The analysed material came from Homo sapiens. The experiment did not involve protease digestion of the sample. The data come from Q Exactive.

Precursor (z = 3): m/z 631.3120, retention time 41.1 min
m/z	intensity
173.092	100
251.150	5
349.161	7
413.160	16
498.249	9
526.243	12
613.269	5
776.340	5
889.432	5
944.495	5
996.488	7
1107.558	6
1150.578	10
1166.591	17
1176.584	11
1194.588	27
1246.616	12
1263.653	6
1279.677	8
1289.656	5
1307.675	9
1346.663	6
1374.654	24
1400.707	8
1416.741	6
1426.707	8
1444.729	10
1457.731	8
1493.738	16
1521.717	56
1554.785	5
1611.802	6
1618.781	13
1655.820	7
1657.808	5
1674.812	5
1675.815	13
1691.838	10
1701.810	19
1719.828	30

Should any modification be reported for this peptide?
Yes, it is modified: oxidation on M1.

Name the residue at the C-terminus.
Glycine, symbol G.

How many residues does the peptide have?
16 amino acid residues.

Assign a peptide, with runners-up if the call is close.
  M(+15.99)QHISYLNSRQFPTPG, 0.99

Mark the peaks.
173.092 y2; 251.150 internal HI; 349.161 b3-CH4SO; 413.160 b3; 498.249 a4; 526.243 b4; 776.340 b6; 889.432 b7; 1346.663 a11; 1374.654 b11; 1457.731 b12-CH4SO; 1493.738 a12; 1521.717 b12; 1554.785 b13-CH4SO; 1618.781 b13; 1655.820 b14-CH4SO; 1691.838 a14; 1701.810 b14-H2O; 1719.828 b14

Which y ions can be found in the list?
y2.

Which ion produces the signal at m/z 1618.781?
The identity of the m/z 1618.781 peak is b13: the first 13 residues (MQHISYLNSRQFP), charge 1+.

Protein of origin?
Calsyntenin-1 (CLSTN1, O94985), residues 602 to 617.